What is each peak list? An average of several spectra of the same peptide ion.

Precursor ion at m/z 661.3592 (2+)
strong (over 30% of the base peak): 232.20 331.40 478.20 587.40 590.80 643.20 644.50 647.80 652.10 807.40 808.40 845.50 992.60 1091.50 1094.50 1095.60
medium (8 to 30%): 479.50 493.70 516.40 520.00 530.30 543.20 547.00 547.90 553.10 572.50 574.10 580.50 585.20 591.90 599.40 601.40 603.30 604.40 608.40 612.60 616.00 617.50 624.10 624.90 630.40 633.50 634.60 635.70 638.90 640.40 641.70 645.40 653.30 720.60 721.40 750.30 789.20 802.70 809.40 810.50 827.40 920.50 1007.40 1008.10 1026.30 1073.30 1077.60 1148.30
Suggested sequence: NISSLSEIFVGR
How sure: near certain
Mods: none
Calculated mass: 1320.7038 Da
Explained intensity: 35%
Backbone bonds with an ion: 8 of 11
Protein: Sodium-dependent glucose transporter 1 (Mfsd4b, Q80T22)
Position in protein: 74-85
Taxon: Rattus norvegicus
Stretches of unproven order: N1-I2, E7-I8, G11-R12
Peaks accounted for:
232.20,y2
331.40,y3
478.20,y4
547.90,y10(2+)
585.20,b6-NH3
652.10,prec-H2O(2+)
720.60,y6
807.40,y7
827.40,b8-NH3
920.50,y8
1007.40,y9
1094.50,y10
1095.60,y10 iso1

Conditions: organism=Rattus norvegicus. Fragmentation: CID. The fragment scans are low resolution (about ±0.5 m/z).